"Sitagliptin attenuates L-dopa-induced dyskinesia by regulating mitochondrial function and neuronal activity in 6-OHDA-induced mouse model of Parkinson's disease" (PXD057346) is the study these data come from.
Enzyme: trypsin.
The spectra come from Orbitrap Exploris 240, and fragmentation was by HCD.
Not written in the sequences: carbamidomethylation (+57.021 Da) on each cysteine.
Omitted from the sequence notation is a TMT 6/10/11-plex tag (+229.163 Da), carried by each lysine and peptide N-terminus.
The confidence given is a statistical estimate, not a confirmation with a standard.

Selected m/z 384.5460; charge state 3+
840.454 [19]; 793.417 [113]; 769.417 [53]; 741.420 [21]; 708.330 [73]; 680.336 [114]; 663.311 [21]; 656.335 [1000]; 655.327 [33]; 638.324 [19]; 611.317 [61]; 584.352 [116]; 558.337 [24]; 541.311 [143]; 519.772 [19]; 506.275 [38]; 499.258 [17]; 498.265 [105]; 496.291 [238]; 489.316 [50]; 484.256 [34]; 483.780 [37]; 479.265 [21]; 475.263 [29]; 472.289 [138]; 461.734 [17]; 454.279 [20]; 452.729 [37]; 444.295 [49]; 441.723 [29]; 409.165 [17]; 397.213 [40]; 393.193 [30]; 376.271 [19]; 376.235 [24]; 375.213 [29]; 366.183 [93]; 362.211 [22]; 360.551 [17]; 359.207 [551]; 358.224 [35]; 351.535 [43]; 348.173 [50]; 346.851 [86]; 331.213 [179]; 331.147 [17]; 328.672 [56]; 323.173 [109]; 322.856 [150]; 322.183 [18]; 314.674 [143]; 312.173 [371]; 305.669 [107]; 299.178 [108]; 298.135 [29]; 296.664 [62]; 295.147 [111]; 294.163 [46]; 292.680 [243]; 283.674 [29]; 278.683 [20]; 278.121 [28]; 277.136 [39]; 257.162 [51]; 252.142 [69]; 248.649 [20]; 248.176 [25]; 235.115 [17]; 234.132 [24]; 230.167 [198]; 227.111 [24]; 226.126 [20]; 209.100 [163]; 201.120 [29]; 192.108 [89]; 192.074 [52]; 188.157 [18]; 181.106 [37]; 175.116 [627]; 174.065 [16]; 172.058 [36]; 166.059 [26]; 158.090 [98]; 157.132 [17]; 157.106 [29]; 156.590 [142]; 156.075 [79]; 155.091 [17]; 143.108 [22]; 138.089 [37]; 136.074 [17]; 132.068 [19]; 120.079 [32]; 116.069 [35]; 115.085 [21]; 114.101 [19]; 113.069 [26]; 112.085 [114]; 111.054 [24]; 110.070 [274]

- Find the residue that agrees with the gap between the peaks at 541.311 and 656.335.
  Here the gap is 115.024, a match for aspartate (D) with its residue mass of 115.027.

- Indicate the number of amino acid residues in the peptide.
  The peptide has 8 residues.

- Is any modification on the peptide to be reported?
  Yes, as follows: dehydration on S3.

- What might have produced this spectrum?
    ELS[Dehydrated]DIAHR [probable, 85%]

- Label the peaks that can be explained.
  [(110.070, "immonium H"), (112.085, "immonium R-NH3"), (156.590, "y2++"), (157.106, "y1-H2O"), (158.090, "y1-NH3"), (175.116, "y1"), (181.106, "internal-AH-CO"), (192.108, "y3++"), (209.100, "internal-AH"), (230.167, "tag ion"), (248.649, "y4++"), (294.163, "y2-H2O"), (295.147, "y2-NH3"), (298.135, "internal-LS[Dehydrated]D"), (312.173, "y2"), (322.183, "internal-IAH"), (331.213, "a1"), (359.207, "b1"), (366.183, "y3-NH3"), (397.213, "y7++"), (444.295, "a2"), (454.279, "b2-H2O"), (472.289, "b2"), (479.265, "y4-NH3"), (496.291, "y4"), (541.311, "b3"), (611.317, "y5"), (638.324, "b4-H2O"), (656.335, "b4"), (663.311, "y6-NH3"), (680.336, "y6"), (741.420, "a5"), (769.417, "b5"), (793.417, "y7"), (840.454, "b6")]